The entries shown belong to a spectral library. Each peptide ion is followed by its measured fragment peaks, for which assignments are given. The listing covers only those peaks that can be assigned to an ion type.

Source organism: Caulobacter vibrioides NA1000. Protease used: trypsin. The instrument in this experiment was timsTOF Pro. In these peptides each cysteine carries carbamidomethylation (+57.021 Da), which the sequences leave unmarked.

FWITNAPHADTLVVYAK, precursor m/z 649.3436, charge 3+
1612.869 = 100 = y15
1499.786 = 82 = y14
1213.663 = 39 = y11
306.161 = 31 = a2
1481.768 = 26 = y14-H2O
1398.729 = 23 = y13
750.384 = 20 = y14++
643.348 = 18 = precursor-H2O+++
1798.946 = 16 = y16
334.153 = 15 = b2
797.936 = 13 = y15-H2O++
642.851 = 12 = y12++
979.547 = 9 = y9
684.336 = 9 = b12++
480.279 = 8 = y4
798.427 = 7 = y15-NH3++
675.835 = 6 = b12-NH3++
400.216 = 5 = internal-ITNA
692.431 = 4 = y6
ID confidence: near certain, 99%